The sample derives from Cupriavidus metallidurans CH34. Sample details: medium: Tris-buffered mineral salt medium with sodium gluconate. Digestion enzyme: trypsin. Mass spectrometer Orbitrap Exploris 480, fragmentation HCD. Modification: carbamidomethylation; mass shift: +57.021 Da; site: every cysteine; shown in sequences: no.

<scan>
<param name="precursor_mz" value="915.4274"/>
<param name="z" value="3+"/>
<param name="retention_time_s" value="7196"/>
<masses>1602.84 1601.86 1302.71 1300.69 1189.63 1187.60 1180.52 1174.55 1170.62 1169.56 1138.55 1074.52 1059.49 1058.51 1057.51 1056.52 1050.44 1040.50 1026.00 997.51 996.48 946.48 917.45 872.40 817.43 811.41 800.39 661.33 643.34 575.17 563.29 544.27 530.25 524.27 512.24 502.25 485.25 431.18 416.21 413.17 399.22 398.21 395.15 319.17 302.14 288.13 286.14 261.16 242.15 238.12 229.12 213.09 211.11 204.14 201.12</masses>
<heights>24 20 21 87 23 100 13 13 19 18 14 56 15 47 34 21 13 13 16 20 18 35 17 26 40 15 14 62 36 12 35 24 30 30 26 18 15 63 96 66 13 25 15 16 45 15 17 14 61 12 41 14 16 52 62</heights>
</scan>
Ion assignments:
m/z 204.14: y2
m/z 319.17: y3
m/z 416.21: y4
m/z 563.29: y5
m/z 811.41: y7
m/z 996.48: y9
m/z 242.15: b3
m/z 302.14: y3-NH3
m/z 398.21: y4-H2O
m/z 286.14: internal-GLD
m/z 399.22: internal-LGLD
Peptide: ALGLDCGPM[+15.9949]AGFDADKLNATFFPDGK
Match confidence: probable, 90%
Modifications: oxidation on M9
Calculated monoisotopic mass: 2743.2622 Da
Error: -0.7 ppm
Share of listed intensity explained: 23%
Backbone bonds with an ion: 7 of 25
Precursor neutral mass: 2743.260 Da